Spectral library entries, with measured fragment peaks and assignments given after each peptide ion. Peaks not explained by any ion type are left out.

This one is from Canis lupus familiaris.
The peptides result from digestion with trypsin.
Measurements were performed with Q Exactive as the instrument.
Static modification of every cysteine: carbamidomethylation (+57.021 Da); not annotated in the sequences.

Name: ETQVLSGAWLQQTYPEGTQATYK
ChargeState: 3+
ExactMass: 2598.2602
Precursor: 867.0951
mzs: [101.0715, 102.0554, 129.1025, 136.0758, 147.1128, 159.0918, 199.1076, 200.1397, 212.1028, 213.0873, 216.0979, 227.1026, 228.1343, 230.1135, 242.1503, 257.1244, 310.1767, 341.1456, 359.1566, 402.1761, 411.2260, 428.2332, 440.2143, 458.2256, 482.2629, 497.7456, 553.3010, 610.3215, 768.3904, 786.3954, 897.4296, 972.4835, 976.4717, 994.4849, 1157.5538, 1258.5970]
intensities: [38.8, 10.3, 7.8, 40.2, 8.4, 100.0, 8.2, 6.7, 11.8, 10.4, 49.6, 6.8, 6.8, 14.6, 11.3, 8.1, 8.7, 49.2, 23.2, 10.7, 8.1, 8.0, 20.1, 16.8, 8.9, 28.1, 7.8, 7.9, 25.8, 9.9, 10.5, 7.9, 8.7, 98.5, 17.3, 15.0]
annotation: ["Q immonium", "a(1)", "y(1)-H2O", "Y immonium", "y(1)", "W immonium", "PE-CO internal", "QV-CO internal", "TQ-H2O internal", "b(2)-H2O", "SGA internal", "PE internal", "QV internal", "TQ internal", "LQ internal", "QQ internal", "y(2)", "b(3)-H2O", "b(3)", "SGAW internal", "y(3)", "WLQ internal", "b(4)-H2O", "b(4)", "y(4)", "y(9)^2", "b(5)-H2O", "y(5)", "y(7)", "b(8)", "y(8)", "b(9)", "y(9)-H2O", "y(9)", "y(10)", "y(11)"]
Probability correct: 99%

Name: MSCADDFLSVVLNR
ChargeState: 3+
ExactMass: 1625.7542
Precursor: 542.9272
mzs: [104.0533, 112.0864, 120.0812, 133.0433, 158.0924, 175.1193, 272.1351, 289.1613, 347.1010, 361.0992, 385.2188, 402.2470, 462.1295, 501.3145, 600.3799, 680.1967, 687.4150, 800.4967, 827.2747]
intensities: [3.9, 2.6, 100.0, 6.9, 6.8, 20.8, 10.1, 4.0, 6.5, 4.0, 6.5, 19.9, 6.8, 40.4, 13.5, 3.1, 40.3, 3.4, 3.0]
annotation: ["M immonium", "R-NH3 immonium", "F immonium", "C(cam) immonium", "y(1)-NH3", "y(1)", "y(2)-NH3", "y(2)", "CAD internal", "b(3)-H2O", "y(3)-NH3", "y(3)", "CADD internal", "y(4)", "y(5)", "b(6)", "y(6)", "y(7)", "b(7)"]
Probability correct: 99%

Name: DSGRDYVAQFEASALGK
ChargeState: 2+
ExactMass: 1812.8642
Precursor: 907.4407
mzs: [101.0718, 102.0555, 120.0811, 129.1024, 130.0863, 136.0758, 147.1130, 186.1239, 187.1084, 200.1030, 204.1344, 212.1039, 230.1152, 277.1186, 317.2185, 348.1569, 388.2562, 405.1803, 416.1911, 432.6980, 475.2880, 476.2144, 496.7255, 531.2155, 546.3246, 570.2599, 634.7803, 670.3031, 675.3687, 694.2834, 704.8141, 765.3579, 793.3479, 822.4434, 836.3921, 849.9300, 864.3856, 898.4382, 898.9340, 964.4512, 992.4432, 1021.5377, 1139.5205, 1240.5658, 1268.5435, 1311.5953, 1339.5809, 1398.6361, 1408.6038, 1426.6228, 1469.6714, 1497.6737, 1582.7441, 1610.7571, 1667.7494, 1668.7656]
intensities: [5.8, 6.2, 40.4, 42.6, 21.8, 4.4, 28.1, 20.7, 5.5, 10.4, 100.0, 7.1, 4.7, 18.4, 49.3, 7.9, 17.7, 2.9, 6.1, 6.8, 17.3, 2.8, 16.6, 9.5, 11.2, 21.4, 13.1, 4.7, 6.0, 6.1, 6.6, 7.1, 32.9, 9.3, 2.5, 11.8, 24.9, 6.0, 10.3, 7.7, 46.9, 5.7, 13.1, 6.2, 20.0, 6.0, 8.0, 6.2, 5.1, 9.9, 24.6, 26.0, 18.1, 14.5, 5.4, 6.5]
annotation: ["Q immonium", "E immonium", "F immonium", "y(1)-H2O", "y(1)-NH3", "Y immonium", "y(1)", "y(2)-H2O", "y(2)-NH3", "AQ internal", "y(2)", "ASA-H2O internal", "ASA internal", "FE internal", "y(3)", "FEA internal", "y(4)", "QFE internal", "b(4)", "b(8)^2", "y(5)", "AQFE internal", "b(9)^2", "b(5)", "y(6)", "b(10)^2", "b(11)^2", "b(12)^2", "y(7)", "b(6)", "b(13)-H2O^2", "a(7)", "b(7)", "y(8)", "a(8)", "y(16)^2", "b(8)", "precursor-H2O^2", "precursor-NH3^2", "a(9)", "b(9)", "y(10)", "b(10)", "a(11)", "b(11)", "a(12)", "b(12)", "a(13)", "b(13)-H2O", "b(13)", "a(14)", "b(14)", "a(15)", "b(15)", "b(16)", "b(16) isotope"]
Probability correct: 99%